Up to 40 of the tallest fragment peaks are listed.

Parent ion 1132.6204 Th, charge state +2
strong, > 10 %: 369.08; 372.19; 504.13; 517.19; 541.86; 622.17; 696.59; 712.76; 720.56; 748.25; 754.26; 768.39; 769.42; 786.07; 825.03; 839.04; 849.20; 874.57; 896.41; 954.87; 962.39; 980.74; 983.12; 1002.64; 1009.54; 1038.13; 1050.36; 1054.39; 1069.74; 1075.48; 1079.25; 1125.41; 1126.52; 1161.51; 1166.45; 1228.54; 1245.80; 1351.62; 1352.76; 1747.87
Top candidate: LM[Oxidation]AANPDAILIAGAGTPSVLPQK, fairly confident, 90%
Mods: oxidation on M2
Molecular formula: C100H170N26O31S
Theoretical neutral mass: 2263.2246 Da
Error: +0.7 ppm
Bonds covered: 7 of 22
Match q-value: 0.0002
Observed mass: 2263.226 Da
Identified fragments: 372.19 y3; 768.39 y7; 1054.39 y11; 1125.41 y12; 1351.62 y14; 1747.87 y18; 874.57 y18++; 1002.64 y21++; 517.19 b5; 896.41 b9-NH3; 1009.54 b10-NH3; 769.42 y7 iso1

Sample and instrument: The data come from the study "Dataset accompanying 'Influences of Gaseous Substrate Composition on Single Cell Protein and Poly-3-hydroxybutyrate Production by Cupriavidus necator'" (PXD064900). The biological material was derived from Cupriavidus necator H16. Experimental condition: strain: H16 (ATCC 17699); material: cell pellet; medium: defined minimal medium DSM 55 modified. The protein sample was treated with trypsin for digestion. Data were collected on Orbitrap Fusion Lumos. Fragments were measured at unit resolution, so match them within 0.5 m/z.